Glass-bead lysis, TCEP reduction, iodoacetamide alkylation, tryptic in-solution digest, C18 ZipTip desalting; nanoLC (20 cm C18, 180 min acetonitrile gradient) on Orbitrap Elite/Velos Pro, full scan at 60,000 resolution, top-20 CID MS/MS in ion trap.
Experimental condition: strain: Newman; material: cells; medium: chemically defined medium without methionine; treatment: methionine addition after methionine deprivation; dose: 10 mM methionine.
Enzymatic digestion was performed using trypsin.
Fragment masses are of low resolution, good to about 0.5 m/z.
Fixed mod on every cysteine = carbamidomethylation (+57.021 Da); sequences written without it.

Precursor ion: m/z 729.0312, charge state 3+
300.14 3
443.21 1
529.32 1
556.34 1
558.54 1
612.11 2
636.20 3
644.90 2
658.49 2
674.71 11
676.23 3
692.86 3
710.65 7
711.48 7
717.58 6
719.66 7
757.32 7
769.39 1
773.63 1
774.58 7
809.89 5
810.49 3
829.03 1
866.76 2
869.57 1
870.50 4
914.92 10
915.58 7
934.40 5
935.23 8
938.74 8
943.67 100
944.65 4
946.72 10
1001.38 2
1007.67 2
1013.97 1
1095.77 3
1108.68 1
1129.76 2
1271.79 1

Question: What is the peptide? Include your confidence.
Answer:
#1 YK(+8)GPIAFEYTHINNNTER(+10) [99%]

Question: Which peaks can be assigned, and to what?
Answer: 757.32 y6; 870.50 y7; 636.20 y10^2+; 774.58 y12^2+; 809.89 y13^2+; 914.92 y15^2+; 943.67 y16^2+; 674.71 y17^3+; 300.14 b2; 934.40 y16-H2O^2+; 935.23 y16-NH3^2+